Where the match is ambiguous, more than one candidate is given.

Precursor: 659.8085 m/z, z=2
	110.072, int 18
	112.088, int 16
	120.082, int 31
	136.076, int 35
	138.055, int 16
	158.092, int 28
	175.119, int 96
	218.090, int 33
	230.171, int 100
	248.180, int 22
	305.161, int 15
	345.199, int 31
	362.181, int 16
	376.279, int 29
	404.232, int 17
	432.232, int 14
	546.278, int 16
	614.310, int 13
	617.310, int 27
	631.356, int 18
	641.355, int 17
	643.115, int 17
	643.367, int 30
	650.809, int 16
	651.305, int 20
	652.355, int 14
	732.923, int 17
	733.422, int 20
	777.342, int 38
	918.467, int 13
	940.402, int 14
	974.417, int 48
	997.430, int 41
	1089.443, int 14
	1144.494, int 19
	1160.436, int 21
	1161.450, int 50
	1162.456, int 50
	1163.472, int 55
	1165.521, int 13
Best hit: [+229.1629]-DSNAC[+57.0215]YGFR [almost certain]
Chemical formula: C53[13C]4H84N15[15N]O18S
Calculated mass: 1317.5975 Da
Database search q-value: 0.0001
Order not fixed by the main ion series: none
What each peak is:
230.171  cleaved tag
175.119  y1
974.417  y8
997.430  b7
777.342  b5
136.076  immonium Y
345.199  b1
120.082  immonium F
158.092  y1-NH3
617.310  b4
651.305  parent-NH3^2+
1144.494  b8
404.232  a2
650.809  parent-H2O^2+
112.088  immonium R-NH3
362.181  y3-NH3
546.278  b3
305.161  y2-NH3
432.232  b2
940.402  b6

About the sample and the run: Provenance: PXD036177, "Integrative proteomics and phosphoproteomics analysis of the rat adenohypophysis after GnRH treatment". The sample is from Rattus norvegicus. For digestion, trypsin was used. For these measurements the instrument was Q Exactive HF and fragmentation was done by HCD.